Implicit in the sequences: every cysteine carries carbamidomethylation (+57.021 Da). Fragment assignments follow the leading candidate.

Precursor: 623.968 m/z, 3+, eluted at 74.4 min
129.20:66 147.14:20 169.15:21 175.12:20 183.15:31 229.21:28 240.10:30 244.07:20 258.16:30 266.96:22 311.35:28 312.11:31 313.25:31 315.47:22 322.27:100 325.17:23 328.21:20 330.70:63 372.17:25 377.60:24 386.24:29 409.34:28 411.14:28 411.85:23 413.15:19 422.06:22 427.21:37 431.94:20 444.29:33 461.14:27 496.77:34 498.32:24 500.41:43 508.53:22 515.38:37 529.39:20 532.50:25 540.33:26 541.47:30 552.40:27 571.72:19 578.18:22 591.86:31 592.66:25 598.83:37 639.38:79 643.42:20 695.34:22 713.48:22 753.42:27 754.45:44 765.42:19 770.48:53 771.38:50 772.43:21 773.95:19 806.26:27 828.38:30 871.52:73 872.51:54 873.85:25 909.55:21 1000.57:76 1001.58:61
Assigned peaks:
| m/z | ion |
|---|---|
| 147.14 | y1 |
| 540.33 | y4 |
| 639.38 | y5 |
| 770.48 | y6 |
| 871.52 | y7 |
| 1000.57 | y8 |
| 244.07 | b2 |
| 444.29 | b4 |
| 515.38 | b5 |
| 643.42 | b6 |
| 500.41 | b9^2 |
| 129.20 | y1-H2O |
| 325.17 | b3-H2O |
| 498.32 | b5-NH3 |
| 754.45 | b7-NH3 |
| 427.21 | b4-NH3 or b8-H2O^2 |
| 753.42 | b7-H2O or y6-NH3 |
| 1001.58 | y8+i |
Best candidate: QDVTAQQVETMVETYK
Posterior probability: 99%
Elemental formula: C79H128N20O30S; Cleavages seen: 10 of 15; Species: Methylorubrum extorquens; Order not shown by the fragments: Q1-D2, V3-T4, Q7-V8, E13-Y15

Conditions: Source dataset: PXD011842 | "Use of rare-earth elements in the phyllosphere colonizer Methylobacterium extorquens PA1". The sample was obtained from Methylorubrum extorquens PA1. Sample details: strain: PA1; material: bacterial cells. Proteins were digested with trypsin. Instrument: Orbitrap Fusion; fragmentation: HCD. Low-resolution MS/MS; allow 0.5 m/z on fragment masses.